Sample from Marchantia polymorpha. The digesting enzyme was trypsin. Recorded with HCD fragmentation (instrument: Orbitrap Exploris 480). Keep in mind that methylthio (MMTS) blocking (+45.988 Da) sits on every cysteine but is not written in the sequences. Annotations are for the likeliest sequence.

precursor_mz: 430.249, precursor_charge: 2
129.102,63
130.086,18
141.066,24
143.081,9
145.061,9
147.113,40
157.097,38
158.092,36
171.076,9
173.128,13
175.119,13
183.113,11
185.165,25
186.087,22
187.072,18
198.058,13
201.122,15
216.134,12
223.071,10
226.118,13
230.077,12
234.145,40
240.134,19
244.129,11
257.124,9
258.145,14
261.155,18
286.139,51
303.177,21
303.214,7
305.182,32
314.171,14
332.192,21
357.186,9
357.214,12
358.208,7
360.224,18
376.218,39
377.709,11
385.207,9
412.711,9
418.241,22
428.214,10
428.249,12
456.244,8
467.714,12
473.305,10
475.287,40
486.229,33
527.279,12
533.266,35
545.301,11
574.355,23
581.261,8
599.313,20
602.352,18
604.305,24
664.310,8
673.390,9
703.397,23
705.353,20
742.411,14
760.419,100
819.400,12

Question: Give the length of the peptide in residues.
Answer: Residue count: 9.

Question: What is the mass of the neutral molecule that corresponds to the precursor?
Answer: Evaluating 2 × (m/z − 1.00728) gives 858.483 Da.

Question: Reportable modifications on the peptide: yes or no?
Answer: Negative.

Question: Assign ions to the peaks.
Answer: 760.419 = y8 | 129.102 = a2 | 286.139 = b3 | 147.113 = y1 | 234.145 = y2 | 475.287 = y5 | 376.218 = y4 | 157.097 = b2 | 305.182 = y3 | 574.355 = y6 | 703.397 = y7 | 130.086 = y1-NH3 | 187.072 = int(GE) | 258.145 = a3 | 742.411 = y8-H2O | 357.214 = a4 | 216.134 = y2-H2O | 143.081 = int(AA) | 385.207 = b4 | 358.208 = y4-H2O

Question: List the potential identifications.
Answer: VGEVVAASK [99%]

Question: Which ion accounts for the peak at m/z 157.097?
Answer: It is b2 at m/z 157.097: the first 2 residues (VG), charge 1+.

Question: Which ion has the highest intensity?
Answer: The ion y8 accounts for m/z 760.419: the last 8 residues (GEVVAASK), charge 1+.

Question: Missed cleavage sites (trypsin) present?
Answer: No.

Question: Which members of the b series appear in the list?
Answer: b2, b3 and b4.